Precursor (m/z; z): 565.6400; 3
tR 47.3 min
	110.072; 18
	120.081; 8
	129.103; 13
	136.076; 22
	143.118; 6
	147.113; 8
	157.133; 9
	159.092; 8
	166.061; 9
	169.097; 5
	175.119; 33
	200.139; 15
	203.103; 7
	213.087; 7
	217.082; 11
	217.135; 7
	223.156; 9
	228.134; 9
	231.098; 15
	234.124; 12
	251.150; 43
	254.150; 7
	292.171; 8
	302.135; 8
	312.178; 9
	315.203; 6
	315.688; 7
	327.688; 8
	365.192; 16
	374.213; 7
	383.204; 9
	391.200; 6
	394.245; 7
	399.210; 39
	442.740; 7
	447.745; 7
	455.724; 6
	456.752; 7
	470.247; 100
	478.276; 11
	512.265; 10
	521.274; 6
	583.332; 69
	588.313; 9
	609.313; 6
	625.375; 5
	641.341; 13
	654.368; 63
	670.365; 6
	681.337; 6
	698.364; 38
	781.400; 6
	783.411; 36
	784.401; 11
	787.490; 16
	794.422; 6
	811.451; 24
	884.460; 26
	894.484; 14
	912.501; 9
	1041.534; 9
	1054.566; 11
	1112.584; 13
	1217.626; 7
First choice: LHNLYGLTEAIASHR, probability 99%
Calculated monoisotopic mass: 1693.8900 Da; Error: +4.8 ppm; Intensity explained: 81%; Bond coverage: 13 of 14
Fragment matches: 110.072: imm. H; 136.076: imm. Y; 175.119: y1; 200.139: int(NL-CO); 203.103: int(TE-CO); 213.087: int(TE-H2O); 223.156: a2; 228.134: int(NL); 231.098: int(TE); 251.150: b2; 292.171: y5++; 302.135: int(TEA); 312.178: y2; 327.688: y6++; 365.192: b3; 383.204: y7-H2O++; 391.200: int(NLY); 399.210: y3; 442.740: y8++; 447.745: b8-H2O++; 456.752: b8++; 470.247: y4; 478.276: b4; 512.265: b9-H2O++; 521.274: b9++; 583.332: y5; 609.313: y11++; 641.341: b5; 654.368: y6; 670.365: a6; 681.337: b6-NH3; 698.364: b6; 783.411: y7; 794.422: b7-NH3; 811.451: b7; 884.460: y8; 894.484: b8-H2O; 912.501: b8; 1041.534: b9; 1054.566: y10; 1112.584: b10; 1217.626: y11

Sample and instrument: The biological material was derived from Homo sapiens. The peptide ions were fragmented by HCD.